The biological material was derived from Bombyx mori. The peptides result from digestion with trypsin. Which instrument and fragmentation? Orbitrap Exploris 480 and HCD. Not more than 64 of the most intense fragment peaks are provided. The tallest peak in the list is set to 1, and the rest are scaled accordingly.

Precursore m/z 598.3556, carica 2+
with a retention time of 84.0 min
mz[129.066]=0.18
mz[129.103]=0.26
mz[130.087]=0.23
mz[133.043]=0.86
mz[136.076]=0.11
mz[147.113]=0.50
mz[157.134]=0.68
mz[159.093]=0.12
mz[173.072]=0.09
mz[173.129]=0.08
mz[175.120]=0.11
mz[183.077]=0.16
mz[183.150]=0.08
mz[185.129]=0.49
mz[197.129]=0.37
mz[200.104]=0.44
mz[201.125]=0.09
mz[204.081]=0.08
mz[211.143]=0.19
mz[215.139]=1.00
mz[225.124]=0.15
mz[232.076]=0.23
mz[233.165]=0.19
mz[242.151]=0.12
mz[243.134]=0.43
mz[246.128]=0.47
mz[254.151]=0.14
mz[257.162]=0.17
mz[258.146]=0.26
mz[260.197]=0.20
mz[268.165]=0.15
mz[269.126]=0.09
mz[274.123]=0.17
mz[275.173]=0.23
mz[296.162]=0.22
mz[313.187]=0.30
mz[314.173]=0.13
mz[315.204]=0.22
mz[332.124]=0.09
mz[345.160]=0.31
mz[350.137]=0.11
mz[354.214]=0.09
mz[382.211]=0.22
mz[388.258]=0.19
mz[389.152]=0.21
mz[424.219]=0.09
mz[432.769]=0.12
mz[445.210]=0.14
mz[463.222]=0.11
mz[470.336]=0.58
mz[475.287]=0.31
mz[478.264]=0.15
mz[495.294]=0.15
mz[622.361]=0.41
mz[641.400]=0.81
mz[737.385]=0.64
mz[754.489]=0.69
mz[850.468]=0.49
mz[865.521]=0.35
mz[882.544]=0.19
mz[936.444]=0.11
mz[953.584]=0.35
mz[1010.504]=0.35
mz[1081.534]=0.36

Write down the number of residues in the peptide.
Residue count: 11.

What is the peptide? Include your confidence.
{"ELAQLGNPLIK": 0.99}

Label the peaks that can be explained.
y1-H2O 129.103, y1-NH3 130.087, y1 147.113, a2 215.139, b2-H2O 225.124, b2 243.134, y2 260.197, GNP internal 269.126, b3-H2O 296.162, LAQ internal 313.187, b3 314.173, LGNP internal 382.211, b4-H2O 424.219, y4 470.336, y6 641.400, y7 754.489, y8-NH3 865.521, y8 882.544, y9 953.584